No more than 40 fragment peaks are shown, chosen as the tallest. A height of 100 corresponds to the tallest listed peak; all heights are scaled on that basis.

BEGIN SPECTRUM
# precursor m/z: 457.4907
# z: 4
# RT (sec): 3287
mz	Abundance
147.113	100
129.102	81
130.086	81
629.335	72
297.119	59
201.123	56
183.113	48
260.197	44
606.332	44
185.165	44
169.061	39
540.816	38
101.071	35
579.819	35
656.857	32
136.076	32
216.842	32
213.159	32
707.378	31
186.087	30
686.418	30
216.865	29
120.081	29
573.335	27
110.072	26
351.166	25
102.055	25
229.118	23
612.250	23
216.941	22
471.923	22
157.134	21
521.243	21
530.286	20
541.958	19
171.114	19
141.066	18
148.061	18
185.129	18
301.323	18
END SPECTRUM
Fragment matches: y1 +K (147.11), y2 +L (260.20), y9(2+) (540.82), y10(2+) +M (606.33), y11(2+) +T (656.86), y12(2+) +T (707.38), y12(3+) (471.92), y1-H2O (129.10), y1-NH3 (130.09), b2-H2O (169.06), b3-H2O (297.12), a1 (102.06), imm(Q) (101.07), imm(H) (110.07)
Best match: EGQVTTMHRDDLALLK (probable, 90%)
Calculated mass: 1825.9356 Da | Precursor error: -1.1 ppm | Cleavages seen: 6 of 15 | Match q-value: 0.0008 | Species: Mus musculus | Neutral mass: 1825.934 Da | Stretches of unproven order: E1-V4, H8-L14

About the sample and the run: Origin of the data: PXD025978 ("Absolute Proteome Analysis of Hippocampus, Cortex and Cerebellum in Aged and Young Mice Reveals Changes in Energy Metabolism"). The specimen is from Mus musculus. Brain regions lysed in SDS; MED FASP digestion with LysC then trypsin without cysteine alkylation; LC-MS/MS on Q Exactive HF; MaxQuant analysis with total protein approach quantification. Digestion enzyme: trypsin. Acquisition details: instrument Q Exactive HF, fragmentation HCD.